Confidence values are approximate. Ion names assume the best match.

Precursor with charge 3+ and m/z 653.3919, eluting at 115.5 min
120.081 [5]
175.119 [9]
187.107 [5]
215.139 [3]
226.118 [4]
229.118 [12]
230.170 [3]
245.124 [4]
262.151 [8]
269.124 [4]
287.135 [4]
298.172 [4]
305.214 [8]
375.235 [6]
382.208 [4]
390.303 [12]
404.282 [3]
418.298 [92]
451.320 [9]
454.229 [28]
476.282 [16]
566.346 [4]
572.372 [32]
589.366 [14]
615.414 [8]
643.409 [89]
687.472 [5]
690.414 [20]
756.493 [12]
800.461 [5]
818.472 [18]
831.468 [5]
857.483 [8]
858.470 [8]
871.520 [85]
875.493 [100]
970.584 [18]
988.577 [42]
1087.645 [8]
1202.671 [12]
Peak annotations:
- 875.493: y8
- 418.298: b1
- 643.409: b4
- 871.520: b6
- 988.577: y9
- 572.372: b3
- 454.229: int. PGAID
- 690.414: y6
- 970.584: b7
- 818.472: y7
- 476.282: y4
- 589.366: y5
- 1202.671: y11
- 229.118: int. ID
- 756.493: b5
- 390.303: a1
- 175.119: y1
- 262.151: y2
- 858.470: y8-NH3
- 857.483: y8-H2O
- 615.414: a4
- 305.214: cleaved tag
- 1087.645: y10
- 375.235: y3
- 800.461: y7-H2O
- 287.135: int. GQT
- 245.124: y2-NH3
- 269.124: int. GQT-H2O
- 226.118: int. PGA
- 215.139: int. TI
Rank 1: (+304.21)-LPGAIDVIGQTITISR 99%
PTMs: a TMTpro tag on the N-terminus
Calculated monoisotopic mass: 1957.1533 Da
Explained intensity: 94%
Bond coverage: 14 of 15
Protein's organism: Mus musculus
Measured neutral mass: 1957.154 Da
Residues the ladder does not order: P2-G3

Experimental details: The specimen is from Mus musculus. Recorded for this sample: material: chondrocytes; extract: total protein (unenriched); fraction: 06. The protease here was trypsin. The instrument was Orbitrap Fusion Lumos.